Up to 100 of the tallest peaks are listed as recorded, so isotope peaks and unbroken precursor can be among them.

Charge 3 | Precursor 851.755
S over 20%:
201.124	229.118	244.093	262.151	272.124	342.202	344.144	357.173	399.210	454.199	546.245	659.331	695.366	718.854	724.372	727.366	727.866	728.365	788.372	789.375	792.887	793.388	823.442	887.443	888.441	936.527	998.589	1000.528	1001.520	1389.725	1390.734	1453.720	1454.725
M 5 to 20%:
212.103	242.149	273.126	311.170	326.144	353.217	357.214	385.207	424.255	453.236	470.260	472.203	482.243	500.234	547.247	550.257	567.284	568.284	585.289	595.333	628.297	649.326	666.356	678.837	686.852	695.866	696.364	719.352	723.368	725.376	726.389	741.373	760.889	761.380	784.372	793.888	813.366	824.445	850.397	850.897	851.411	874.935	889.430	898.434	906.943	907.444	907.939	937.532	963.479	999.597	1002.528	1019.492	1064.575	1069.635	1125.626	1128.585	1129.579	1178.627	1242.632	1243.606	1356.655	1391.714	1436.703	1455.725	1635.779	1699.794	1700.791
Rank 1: GVDLDQLLDMPNNQLVELM[+15.9949]HSR
ID confidence: almost certain
Alternative assignments: n/a
Modifications: oxidation on M19 | Chemical formula: C107H177N31O37S2 | Explained intensity: 81% | Cleavages seen: 18 of 21 | Protein match: 40S ribosomal protein S15 (RpS15, Q7JZW2) | Position in protein: 22-43 | Protein's organism: Drosophila melanogaster | Observed mass: 2552.243 Da | Residues whose order the peaks leave open: G1-D3, S21-R22
Fragment ions: 262.151 y2+ +SR; 399.210 y3+ +H; 546.245 y4+ +M[+15.9949]; 659.331 y5+ +L; 788.372 y6+ +E; 887.443 y7+ +V; 1000.528 y8+ +L; 1128.585 y9+ +Q; 1242.632 y10+ +N; 1356.655 y11+ +N; 678.837 y11++; 1453.720 y12+ +P; 727.366 y12++; 792.887 y13++ +M; 1699.794 y14+ +D; 906.943 y15++ +L; 963.479 y16++ +L; 761.380 y19+++ +LDQ; 272.124 b3+ +GVD; 385.207 b4+ +L; 500.234 b5+ +D; 628.297 b6+ +Q; 741.373 b7+ +L; 595.333 y5-CH4SO+; 724.372 y6-CH4SO+; 823.442 y7-CH4SO+; 936.527 y8-CH4SO+; 1178.627 y10-CH4SO+; 1389.725 y12-CH4SO+; 1436.703 y12-NH3+; 695.366 y12-CH4SO++; 718.854 y12-NH3++; 760.889 y13-CH4SO++; 784.372 y13-NH3++; 898.434 y15-NH3++; 723.368 b7-H2O+; 357.214 a4+; 201.124 int DL-CO; 212.103 int PN; 229.118 int DL; 242.149 int QL; 244.093 int DQ; 326.144 int PNN; 342.202 int LLD; 344.144 int DLD; 470.260 int LDQL; 472.203 int DLDQ; 567.284 int PNNQL; 666.356 int PNNQLV; 273.126 b3+ isotope; 547.247 y4+ isotope; 568.284 int PNNQL isotope; 695.866 y12-CH4SO++ isotope; 696.364 y12-CH4SO++ 2nd isotope; 719.352 y12-NH3++ isotope; 725.376 y6-CH4SO+ isotope; 727.866 y12++ isotope; 728.365 y12++ 2nd isotope; 789.375 y6+ isotope; 793.388 y13++ isotope; 793.888 y13++ 2nd isotope; 824.445 y7-CH4SO+ isotope; 888.441 y7+ isotope; 907.444 y15++ isotope; 907.939 y15++ 2nd isotope; 937.532 y8-CH4SO+ isotope; 1129.579 y9+ isotope; 1390.734 y12-CH4SO+ isotope; 1454.725 y12+ isotope; 1455.725 y12+ 2nd isotope; 1700.791 y14+ isotope

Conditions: The material is from Drosophila melanogaster. Experimental condition: material: flight muscle. The proteins underwent trypsin digestion. Peptides were fragmented with HCD and the spectra were recorded on Q Exactive HF.